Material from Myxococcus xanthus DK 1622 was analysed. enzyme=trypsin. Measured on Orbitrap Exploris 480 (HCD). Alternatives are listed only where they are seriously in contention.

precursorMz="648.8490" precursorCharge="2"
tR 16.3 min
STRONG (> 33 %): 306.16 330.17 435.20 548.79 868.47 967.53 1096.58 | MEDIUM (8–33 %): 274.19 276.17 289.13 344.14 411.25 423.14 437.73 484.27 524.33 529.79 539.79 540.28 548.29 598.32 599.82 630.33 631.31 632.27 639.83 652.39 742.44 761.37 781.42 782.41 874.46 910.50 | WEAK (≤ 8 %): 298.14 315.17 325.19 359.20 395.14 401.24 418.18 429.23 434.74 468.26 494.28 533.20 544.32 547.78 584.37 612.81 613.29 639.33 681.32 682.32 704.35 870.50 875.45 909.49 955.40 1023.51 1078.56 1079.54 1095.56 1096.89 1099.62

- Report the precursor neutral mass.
  Result 1295.683 Da; calc: (m/z − 1.00728) × 2.

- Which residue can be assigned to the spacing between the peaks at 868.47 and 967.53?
  The gap is 99.06, which matches valine (V), residue mass 99.07.

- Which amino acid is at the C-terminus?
  Arginine, R.

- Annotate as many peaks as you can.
  274.19: y2+ | 330.17: b3+ | 401.24: a4+ | 411.25: y3+ | 429.23: b4+ | 434.74: y7++ | 484.27: y8++ | 524.33: y4+ | 539.79: y9-H2O++ | 540.28: y9-NH3++ | 548.79: y9++ | 598.32: y10++ | 652.39: y5+ | 781.42: y6+ | 868.47: y7+ | 967.53: y8+ | 1023.51: b9+ | 1078.56: y9-H2O+ | 1079.54: y9-NH3+ | 1096.58: y9+

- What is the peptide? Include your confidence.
  TVEVSEQIHVR (confidence 0.99)